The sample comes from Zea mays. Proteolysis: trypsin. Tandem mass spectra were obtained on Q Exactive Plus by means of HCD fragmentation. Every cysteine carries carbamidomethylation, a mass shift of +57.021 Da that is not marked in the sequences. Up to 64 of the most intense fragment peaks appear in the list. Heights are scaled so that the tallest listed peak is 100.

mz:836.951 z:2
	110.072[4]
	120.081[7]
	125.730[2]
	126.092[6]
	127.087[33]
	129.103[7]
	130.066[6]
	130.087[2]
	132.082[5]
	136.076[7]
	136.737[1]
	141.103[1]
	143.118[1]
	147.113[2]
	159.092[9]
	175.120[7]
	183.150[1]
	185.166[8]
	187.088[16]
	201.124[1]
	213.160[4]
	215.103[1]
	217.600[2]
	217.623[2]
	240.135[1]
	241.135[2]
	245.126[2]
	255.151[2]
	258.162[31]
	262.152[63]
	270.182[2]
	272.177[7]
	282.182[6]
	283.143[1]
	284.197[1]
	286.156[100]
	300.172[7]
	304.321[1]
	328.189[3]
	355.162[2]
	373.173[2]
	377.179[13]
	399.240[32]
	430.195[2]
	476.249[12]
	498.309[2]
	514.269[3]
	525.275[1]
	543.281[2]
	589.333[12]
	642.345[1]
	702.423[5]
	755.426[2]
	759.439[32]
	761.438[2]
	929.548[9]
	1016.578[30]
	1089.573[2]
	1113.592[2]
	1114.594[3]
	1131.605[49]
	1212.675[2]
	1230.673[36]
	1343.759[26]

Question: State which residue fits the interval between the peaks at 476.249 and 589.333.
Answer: The interval measures 113.084 and matches leucine or isoleucine (L/I), residue mass 113.084.

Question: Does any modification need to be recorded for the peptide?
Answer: Yes, namely malonylation on K7.

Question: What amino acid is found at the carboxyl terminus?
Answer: It is arginine (R).

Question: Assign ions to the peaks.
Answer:
* 175.120 = y1
* 262.152 = y2
* 377.179 = y3
* 476.249 = y4
* 589.333 = y5
* 702.423 = y6
* 759.439 = y7
* 286.156 = b2
* 399.240 = b3
* 498.309 = b4
* 245.126 = y2-NH3
* 258.162 = a2
* 185.166 = LV-CO internal
* 213.160 = LV internal
* 215.103 = VD internal
* 272.177 = WL-CO internal
* 284.197 = GLI internal
* 300.172 = WL internal
* 328.189 = LVD internal
* 514.269 = WLVD internal
* 159.092 = imm W

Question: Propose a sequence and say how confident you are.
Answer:
1. VWLVDSK[+86.0004]GLIVDSR	high, 99%

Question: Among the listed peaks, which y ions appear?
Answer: y1, y2, y3, y4, y5, y6 and y7.